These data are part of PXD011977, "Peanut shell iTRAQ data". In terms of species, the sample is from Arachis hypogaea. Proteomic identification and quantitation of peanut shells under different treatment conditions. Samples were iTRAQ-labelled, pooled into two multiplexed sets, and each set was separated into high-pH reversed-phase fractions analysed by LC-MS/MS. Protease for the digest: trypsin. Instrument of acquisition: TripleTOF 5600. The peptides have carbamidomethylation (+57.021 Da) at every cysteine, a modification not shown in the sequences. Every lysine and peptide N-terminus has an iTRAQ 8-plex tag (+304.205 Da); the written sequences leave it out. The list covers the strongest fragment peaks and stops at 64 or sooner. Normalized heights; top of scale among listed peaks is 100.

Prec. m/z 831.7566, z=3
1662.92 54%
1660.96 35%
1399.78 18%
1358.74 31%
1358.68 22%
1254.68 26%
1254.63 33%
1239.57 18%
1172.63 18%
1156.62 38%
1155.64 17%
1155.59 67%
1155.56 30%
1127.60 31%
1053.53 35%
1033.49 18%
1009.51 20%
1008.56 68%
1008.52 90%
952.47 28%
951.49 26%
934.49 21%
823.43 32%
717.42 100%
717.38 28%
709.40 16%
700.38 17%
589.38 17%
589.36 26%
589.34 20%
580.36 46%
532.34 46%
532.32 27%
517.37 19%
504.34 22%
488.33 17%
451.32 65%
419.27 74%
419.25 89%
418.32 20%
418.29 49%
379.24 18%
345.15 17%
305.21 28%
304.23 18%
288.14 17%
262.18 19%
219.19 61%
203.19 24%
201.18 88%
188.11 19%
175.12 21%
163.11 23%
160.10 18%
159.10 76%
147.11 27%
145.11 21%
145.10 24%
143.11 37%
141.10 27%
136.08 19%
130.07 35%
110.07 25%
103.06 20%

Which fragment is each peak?
305.21 = cleaved tag, 419.25 = b1, 451.32 = y1, 504.34 = a2, 532.34 = b2, 580.36 = y2, 589.36 = b3, 700.38 = b4-NH3, 709.40 = y3, 717.42 = b4, 934.49 = b6-NH3, 1008.56 = b7, 1053.53 = y6, 1155.59 = b8, 1254.68 = b9

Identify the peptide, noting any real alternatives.
NIGQFSGFVWTENEEK
Assignment confidence: confident, 99%
Other possibilities: none close

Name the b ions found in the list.
b1, b2, b3, b4, b7, b8 and b9.

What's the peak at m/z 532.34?
The signal at m/z 532.34 is annotated b2: the first 2 residues (NI), charge 1+.